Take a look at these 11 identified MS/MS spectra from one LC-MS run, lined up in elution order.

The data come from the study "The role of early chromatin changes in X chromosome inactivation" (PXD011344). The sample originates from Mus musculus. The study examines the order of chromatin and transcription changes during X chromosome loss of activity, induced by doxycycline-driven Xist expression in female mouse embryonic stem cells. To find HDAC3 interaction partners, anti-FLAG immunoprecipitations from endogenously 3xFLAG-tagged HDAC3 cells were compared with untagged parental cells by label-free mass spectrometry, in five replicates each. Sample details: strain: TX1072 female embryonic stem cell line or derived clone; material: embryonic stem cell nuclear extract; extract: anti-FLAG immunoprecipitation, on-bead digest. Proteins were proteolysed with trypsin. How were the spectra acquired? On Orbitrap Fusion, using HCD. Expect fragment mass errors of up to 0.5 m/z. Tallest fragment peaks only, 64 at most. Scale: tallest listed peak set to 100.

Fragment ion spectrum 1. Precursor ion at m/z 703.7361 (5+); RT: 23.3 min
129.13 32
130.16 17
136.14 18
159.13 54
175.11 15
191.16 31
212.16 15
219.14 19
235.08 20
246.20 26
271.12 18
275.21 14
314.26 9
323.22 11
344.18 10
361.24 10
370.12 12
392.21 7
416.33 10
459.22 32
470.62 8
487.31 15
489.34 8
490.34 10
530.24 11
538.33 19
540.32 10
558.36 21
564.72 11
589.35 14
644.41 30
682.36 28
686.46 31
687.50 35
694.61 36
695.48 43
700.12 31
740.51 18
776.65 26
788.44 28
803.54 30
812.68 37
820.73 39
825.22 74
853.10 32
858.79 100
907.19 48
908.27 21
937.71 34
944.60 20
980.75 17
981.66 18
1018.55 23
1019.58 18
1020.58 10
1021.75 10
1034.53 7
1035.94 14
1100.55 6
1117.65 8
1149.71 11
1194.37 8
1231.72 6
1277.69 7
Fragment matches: 175.11: y1, 416.33: y3, 487.31: y4, 687.50: y6, 344.18: y6++, 740.51: y13++, 907.19: y16++, 1035.94: y18++, 219.14: b2, 1018.55: b17++, 191.16: a2, 858.79: y15++ or y22+++, 700.12: precursor-H2O^5, 136.14: Imm-Y, 159.13: Imm-W
Match: M[Oxidation]APPQSQWPNYEEKPHVHTESNHSSIAIQR, 0.90
Calculated monoisotopic mass: 3513.6484 Da | Observed mass: 3513.644 Da

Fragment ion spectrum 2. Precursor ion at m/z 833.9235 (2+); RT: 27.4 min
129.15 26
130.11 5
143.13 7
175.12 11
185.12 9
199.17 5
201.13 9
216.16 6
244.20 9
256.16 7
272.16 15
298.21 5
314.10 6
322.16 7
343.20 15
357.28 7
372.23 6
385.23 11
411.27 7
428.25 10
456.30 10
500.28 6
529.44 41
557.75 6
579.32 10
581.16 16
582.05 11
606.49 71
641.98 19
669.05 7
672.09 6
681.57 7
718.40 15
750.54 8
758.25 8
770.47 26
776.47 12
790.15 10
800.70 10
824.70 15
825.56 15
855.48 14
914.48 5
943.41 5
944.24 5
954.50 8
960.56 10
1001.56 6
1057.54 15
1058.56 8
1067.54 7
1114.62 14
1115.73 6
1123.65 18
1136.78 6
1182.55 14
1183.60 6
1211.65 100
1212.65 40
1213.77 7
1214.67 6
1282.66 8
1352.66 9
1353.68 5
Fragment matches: 175.12: y1, 776.47: y8, 960.56: y10, 1057.54: y11, 529.44: y11++, 1114.62: y12, 557.75: y12++, 1211.65: y13, 606.49: y13++, 1282.66: y14, 641.98: y14++, 185.12: b2, 256.16: b3, 385.23: b4, 456.30: b5, 943.41: y10-NH3, 428.25: a5 or y4-H2O, 1058.56: y11 13C, 1115.73: y12 13C, 1212.65: y13 13C
Match: LAAEAPGPPSATASAAER, 0.99
Calculated monoisotopic mass: 1665.8322 Da | Observed mass: 1665.832 Da

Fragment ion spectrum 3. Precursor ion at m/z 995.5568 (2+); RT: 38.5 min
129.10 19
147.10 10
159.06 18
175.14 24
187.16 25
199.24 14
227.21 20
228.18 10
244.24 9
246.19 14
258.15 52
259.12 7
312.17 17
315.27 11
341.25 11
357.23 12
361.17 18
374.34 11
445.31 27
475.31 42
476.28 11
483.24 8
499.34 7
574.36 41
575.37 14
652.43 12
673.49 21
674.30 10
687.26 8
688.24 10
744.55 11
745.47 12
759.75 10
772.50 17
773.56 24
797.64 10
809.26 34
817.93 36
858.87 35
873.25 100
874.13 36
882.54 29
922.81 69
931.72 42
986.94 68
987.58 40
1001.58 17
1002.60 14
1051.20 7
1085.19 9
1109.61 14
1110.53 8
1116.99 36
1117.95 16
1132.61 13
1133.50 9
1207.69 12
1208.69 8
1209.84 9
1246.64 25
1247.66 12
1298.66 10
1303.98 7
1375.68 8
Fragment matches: 147.10: y1, 246.19: y2, 374.34: y3, 445.31: y4, 574.36: y5, 687.26: y6, 744.55: y7, 1207.69: y11, 797.64: y14++, 882.54: y16++, 227.21: b2, 1109.61: b10, 1246.64: b11, 1303.98: b12, 652.43: b12++, 773.56: b14++, 809.26: b15++, 873.25: b16++, 922.81: b17++, 129.10: y1-H2O, 357.23: y3-NH3, 1132.61: y10-H2O, 199.24: a2, 312.17: a3, 986.94: precursor-H2O++, 575.37: y5 13C, 1110.53: b10 13C, 1133.50: y10-H2O 13C, 1208.69: y11 13C, 1247.66: b11 13C
Match: LLLGQEEGLRHGLEAQVK, 0.99
Calculated monoisotopic mass: 1989.1007 Da | Observed mass: 1989.099 Da

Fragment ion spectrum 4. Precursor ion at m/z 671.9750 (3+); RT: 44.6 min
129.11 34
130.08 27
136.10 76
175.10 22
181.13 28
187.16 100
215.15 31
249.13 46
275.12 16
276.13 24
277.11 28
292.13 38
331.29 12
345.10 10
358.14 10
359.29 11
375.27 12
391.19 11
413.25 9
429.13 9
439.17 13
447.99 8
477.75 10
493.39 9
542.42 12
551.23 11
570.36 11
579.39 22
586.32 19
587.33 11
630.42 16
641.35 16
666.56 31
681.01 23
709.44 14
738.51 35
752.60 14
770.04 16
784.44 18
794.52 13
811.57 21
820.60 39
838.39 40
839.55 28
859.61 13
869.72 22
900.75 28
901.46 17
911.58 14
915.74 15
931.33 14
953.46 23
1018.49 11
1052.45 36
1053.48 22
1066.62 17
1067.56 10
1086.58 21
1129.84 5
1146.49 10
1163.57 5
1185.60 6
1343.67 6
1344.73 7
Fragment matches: 175.10: y1, 375.27: y3, 794.52: y6, 931.33: y7, 1018.49: y8, 1146.49: y9, 630.42: y10++, 681.01: y11++, 738.51: y12++, 869.72: y14++, 277.11: b2, 542.42: b9++, 820.60: b13++, 1343.67: y11-NH3, 911.58: b15-H2O++, 249.13: a2, 358.14: b3-H2O or y3-NH3, 136.10: Imm-Y
Match: EFVYDTIQSHQYQCPR, 0.99
Calculated monoisotopic mass: 2012.9051 Da | Observed mass: 2012.903 Da

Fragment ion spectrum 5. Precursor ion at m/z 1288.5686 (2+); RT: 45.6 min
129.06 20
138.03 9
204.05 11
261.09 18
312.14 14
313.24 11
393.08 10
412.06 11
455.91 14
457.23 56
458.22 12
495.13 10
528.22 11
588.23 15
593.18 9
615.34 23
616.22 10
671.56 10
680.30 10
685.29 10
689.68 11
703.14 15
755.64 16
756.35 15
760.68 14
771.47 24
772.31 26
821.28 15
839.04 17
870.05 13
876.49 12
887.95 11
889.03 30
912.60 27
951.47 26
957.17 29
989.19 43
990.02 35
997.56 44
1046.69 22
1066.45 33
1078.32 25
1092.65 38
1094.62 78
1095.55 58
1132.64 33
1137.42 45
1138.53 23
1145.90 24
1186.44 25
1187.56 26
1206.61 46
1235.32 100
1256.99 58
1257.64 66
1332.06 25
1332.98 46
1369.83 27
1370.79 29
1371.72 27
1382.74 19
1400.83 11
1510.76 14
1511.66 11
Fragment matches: 261.09: y2, 457.23: y4, 528.22: y5, 615.34: y6, 997.56: y10, 1094.62: y11, 1510.76: y15, 756.35: y15++, 951.47: b10, 1066.45: b11, 129.06: y1-H2O, 593.18: b6-H2O, 680.30: b7-H2O, 458.22: y4 13C, 616.22: y6 13C, 1095.55: y11 13C, 1511.66: y15 13C
Match: EAYSGCSGPVDPECSPPPSTSAPVNK, 0.90
Calculated monoisotopic mass: 2575.1207 Da | Observed mass: 2575.123 Da

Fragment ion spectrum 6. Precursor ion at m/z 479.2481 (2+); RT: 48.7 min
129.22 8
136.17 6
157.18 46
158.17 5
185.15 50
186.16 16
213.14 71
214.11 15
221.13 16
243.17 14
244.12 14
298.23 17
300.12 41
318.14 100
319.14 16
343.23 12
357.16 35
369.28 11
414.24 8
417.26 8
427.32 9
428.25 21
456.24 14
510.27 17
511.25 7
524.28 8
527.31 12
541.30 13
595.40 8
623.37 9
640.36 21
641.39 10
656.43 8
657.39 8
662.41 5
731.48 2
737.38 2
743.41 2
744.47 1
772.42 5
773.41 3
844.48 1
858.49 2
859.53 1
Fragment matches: 221.13: y2, 318.14: y3, 417.26: y4, 185.15: b2, 298.23: b3, 427.32: b4, 541.30: b5, 640.36: b6, 737.38: b7, 300.12: y3-H2O, 524.28: b5-NH3, 623.37: b6-NH3, 157.18: a2, 641.39: b6 13C
Match: ALIENVPDS, 0.99
Calculated monoisotopic mass: 956.4815 Da | Observed mass: 956.482 Da

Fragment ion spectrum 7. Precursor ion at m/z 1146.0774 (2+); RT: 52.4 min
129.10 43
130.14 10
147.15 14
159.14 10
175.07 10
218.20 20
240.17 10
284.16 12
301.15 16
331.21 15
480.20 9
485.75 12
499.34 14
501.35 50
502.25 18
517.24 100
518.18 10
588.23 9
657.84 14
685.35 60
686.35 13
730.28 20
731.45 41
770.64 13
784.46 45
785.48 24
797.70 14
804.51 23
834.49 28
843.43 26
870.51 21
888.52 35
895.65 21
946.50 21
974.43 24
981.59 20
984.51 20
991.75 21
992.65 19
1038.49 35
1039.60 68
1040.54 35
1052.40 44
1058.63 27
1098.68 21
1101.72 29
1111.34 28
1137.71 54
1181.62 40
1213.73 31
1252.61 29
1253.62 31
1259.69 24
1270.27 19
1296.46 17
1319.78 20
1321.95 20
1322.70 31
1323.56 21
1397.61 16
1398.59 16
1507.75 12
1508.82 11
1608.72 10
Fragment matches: 147.15: y1, 501.35: y5, 784.46: y8, 1098.68: y12, 1252.61: y14, 895.65: y19++, 502.25: b4, 730.28: b6, 843.43: b7, 1039.60: b9, 1507.75: b15, 129.10: a1, 785.48: y8 13C, 1040.54: b9 13C, 1508.82: b15 13C
Match: RESEVELPVPGAGADGPEPGLSK, 0.90
Calculated monoisotopic mass: 2290.1441 Da | Observed mass: 2290.140 Da

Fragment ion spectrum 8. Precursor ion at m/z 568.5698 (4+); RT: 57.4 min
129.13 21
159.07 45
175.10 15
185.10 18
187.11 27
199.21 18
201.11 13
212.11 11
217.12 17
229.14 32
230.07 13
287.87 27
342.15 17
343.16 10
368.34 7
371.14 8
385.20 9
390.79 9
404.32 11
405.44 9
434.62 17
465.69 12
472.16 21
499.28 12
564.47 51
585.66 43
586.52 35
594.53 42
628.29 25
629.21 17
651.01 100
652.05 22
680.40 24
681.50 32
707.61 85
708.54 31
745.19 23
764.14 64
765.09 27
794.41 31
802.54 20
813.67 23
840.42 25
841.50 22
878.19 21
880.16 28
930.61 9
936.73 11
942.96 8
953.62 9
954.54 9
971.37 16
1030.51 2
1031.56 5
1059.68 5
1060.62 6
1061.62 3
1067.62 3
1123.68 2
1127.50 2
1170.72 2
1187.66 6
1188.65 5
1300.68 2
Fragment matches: 175.10: y1, 404.32: y3, 287.87: y5++, 802.54: y7, 930.61: y8, 1059.68: y9, 1187.66: y10, 594.53: y10++, 1300.68: y11, 651.01: y11++, 434.62: y11+++, 707.61: y12++, 472.16: y12+++, 764.14: y13++, 813.67: y14++, 942.96: y16++, 681.50: y18+++, 745.19: b7, 212.11: b2-H2O, 371.14: b4-NH3, 628.29: b6-H2O, 953.62: b9-H2O, 1067.62: b10-NH3, 499.28: b5-H2O or y4-H2O, 585.66: y15+++ or y10-H2O++, 840.42: b8-H2O or b15-H2O++, 878.19: y15++ or b16++, 971.37: b9 or y17++, 1188.65: y10 13C
Match: QTTGEEVLLIQEKLDGIKTR, 0.99
Calculated monoisotopic mass: 2270.2482 Da | Observed mass: 2270.250 Da

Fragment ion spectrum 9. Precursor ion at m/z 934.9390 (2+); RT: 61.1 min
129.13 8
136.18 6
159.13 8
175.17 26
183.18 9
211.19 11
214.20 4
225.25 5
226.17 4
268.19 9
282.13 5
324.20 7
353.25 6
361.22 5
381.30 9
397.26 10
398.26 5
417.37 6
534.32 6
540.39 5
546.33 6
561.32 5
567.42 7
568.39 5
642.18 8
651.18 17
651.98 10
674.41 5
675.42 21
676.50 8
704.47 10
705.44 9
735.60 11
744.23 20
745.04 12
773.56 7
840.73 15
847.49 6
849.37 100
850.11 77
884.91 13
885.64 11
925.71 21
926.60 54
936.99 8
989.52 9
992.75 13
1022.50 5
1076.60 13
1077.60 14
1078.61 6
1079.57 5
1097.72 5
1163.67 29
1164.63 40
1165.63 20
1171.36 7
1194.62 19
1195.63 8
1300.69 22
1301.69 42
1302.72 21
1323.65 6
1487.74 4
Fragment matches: 175.17: y1, 417.37: y3, 546.33: y4, 675.42: y5, 1022.50: y8, 847.49: b7, 540.39: b9++, 1194.62: b10, 1323.65: b11, 773.56: y6-NH3, 567.42: y9-H2O++, 129.13: a1, 676.50: y5 13C, 1195.63: b10 13C
Match: RLSTIFEECDEELER, 0.90
Calculated monoisotopic mass: 1867.8622 Da | Observed mass: 1867.863 Da

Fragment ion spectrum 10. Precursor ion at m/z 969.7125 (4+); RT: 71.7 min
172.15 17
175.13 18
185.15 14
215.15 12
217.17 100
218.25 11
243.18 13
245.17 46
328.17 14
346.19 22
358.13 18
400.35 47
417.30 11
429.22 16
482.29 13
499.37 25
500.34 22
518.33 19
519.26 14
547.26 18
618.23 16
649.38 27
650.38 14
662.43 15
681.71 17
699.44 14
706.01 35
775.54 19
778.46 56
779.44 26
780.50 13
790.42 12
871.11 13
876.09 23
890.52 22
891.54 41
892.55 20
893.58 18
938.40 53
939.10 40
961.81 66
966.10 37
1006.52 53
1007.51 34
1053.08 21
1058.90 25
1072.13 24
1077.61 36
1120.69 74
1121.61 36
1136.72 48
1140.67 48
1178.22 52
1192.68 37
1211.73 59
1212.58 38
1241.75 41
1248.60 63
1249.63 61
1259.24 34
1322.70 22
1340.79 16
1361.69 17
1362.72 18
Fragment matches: 175.13: y1, 417.30: y3, 649.38: y5, 778.46: y6, 891.54: y7, 1006.52: y8, 1077.61: y9, 1248.60: y11, 1361.69: y12, 1058.90: y31+++, 245.17: b2, 346.19: b3, 328.17: b3-H2O, 429.22: b4-H2O, 217.17: a2, 518.33: y4 or b5, 650.38: y5 13C, 779.44: y6 13C, 892.55: y7 13C, 1007.51: y8 13C, 1249.63: y11 13C
Match: MLTTAGQAAVGSGDAHGDRSVFADAQLGNADIEMTLER, 0.90
Calculated monoisotopic mass: 3874.8214 Da | Observed mass: 3874.821 Da

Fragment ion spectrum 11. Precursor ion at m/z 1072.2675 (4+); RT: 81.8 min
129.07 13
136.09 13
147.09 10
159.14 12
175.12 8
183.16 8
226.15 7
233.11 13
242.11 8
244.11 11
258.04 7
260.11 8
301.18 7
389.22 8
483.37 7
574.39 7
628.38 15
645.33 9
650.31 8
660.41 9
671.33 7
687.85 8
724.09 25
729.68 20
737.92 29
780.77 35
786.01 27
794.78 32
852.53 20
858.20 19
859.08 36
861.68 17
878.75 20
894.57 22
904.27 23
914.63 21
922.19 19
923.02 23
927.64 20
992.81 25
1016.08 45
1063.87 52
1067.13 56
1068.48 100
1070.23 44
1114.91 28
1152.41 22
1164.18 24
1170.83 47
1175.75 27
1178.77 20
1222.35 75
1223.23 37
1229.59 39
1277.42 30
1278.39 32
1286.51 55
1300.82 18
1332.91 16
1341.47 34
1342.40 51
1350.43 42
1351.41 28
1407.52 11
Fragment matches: 147.09: y1, 260.11: y2, 574.39: y5, 878.75: y17++, 992.81: y19++, 1178.77: y22++, 1222.35: y23++, 1286.51: y24++, 1350.43: y25++, 389.22: b3, 737.92: b11++, 794.78: b12++, 1152.41: b18++, 129.07: y1-H2O, 242.11: y2-H2O, 1300.82: b21-H2O++, 233.11: a2, 159.14: Imm-W
Match: FLQDHKEFENWLQQSENELDSMHKGGSSPEALNSLLK, 0.90
Calculated monoisotopic mass: 4285.0386 Da | Observed mass: 4285.041 Da